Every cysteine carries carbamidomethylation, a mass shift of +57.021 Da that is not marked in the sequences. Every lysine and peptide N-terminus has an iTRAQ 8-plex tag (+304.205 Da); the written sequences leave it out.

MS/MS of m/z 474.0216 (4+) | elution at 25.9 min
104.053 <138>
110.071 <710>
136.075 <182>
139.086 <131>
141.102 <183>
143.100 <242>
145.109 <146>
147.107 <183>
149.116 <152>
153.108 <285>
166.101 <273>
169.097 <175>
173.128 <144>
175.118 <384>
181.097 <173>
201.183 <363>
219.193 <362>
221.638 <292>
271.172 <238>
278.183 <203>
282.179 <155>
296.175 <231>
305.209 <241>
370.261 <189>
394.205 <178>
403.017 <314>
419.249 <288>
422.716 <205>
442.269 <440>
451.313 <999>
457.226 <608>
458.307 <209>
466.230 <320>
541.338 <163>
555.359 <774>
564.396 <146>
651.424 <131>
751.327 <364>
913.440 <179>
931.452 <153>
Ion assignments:
451.31  y_1 +K
564.40  y_2 +L
651.42  y_3 +S
442.27  b_1 +H
221.64  b_1^2
541.34  b_2 +V
271.17  b_2^2
394.21  b_4^2 +MD
422.72  b_5^2 +G
931.45  b_6 +S
466.23  b_6^2
913.44  b_6-18
457.23  b_6-18^2
104.05  imm M
110.07  imm H
305.21  intact tag
Putative peptide: HVMDGSLPTSLK (99%)
Modified residues: only the fixed ones
Monoisotopic mass: 1892.0651 Da
Intensity explained: 46%
Bonds covered: 8 of 11
Observed mass: 1892.057 Da

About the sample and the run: Proteolytic enzyme: trypsin. MS instrument: Q Exactive.